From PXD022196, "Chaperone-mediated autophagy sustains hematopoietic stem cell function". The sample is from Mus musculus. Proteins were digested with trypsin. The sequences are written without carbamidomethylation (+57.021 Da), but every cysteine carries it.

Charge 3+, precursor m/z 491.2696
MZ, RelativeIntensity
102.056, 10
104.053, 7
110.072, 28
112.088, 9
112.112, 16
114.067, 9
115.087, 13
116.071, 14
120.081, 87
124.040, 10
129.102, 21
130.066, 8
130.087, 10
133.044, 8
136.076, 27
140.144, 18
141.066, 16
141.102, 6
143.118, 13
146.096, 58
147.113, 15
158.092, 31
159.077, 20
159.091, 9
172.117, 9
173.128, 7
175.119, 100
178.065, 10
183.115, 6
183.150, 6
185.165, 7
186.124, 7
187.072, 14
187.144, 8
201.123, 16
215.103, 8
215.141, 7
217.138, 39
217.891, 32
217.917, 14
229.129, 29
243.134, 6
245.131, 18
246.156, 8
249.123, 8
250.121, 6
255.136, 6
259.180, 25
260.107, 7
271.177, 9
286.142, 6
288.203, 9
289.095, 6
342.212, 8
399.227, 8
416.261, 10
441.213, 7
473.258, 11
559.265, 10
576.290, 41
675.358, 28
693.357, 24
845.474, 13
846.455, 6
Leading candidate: GEVDILGIVCQLR
Chance of being right: 99%
Formula: C63H110N18O20S
Mass error: +0.4 ppm
Matched intensity: 31%
Cleavages seen: 8 of 12
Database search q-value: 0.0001
From protein: Tyrosine-protein phosphatase non-receptor type 7 (Ptpn7, Q8BUM3)
Species: Mus musculus
Identified fragments: 102.056 imm(E), 112.088 imm(R-NH3), 133.044 imm(C(cam)), 158.092 y1-NH3, 159.077 a2, 175.119 y1, 187.072 b2, 271.177 y2-NH3, 286.142 b3, 288.203 y2, 399.227 y3-NH3, 416.261 y3, 559.265 y4-NH3, 576.290 y4, 675.358 y5, 845.474 y7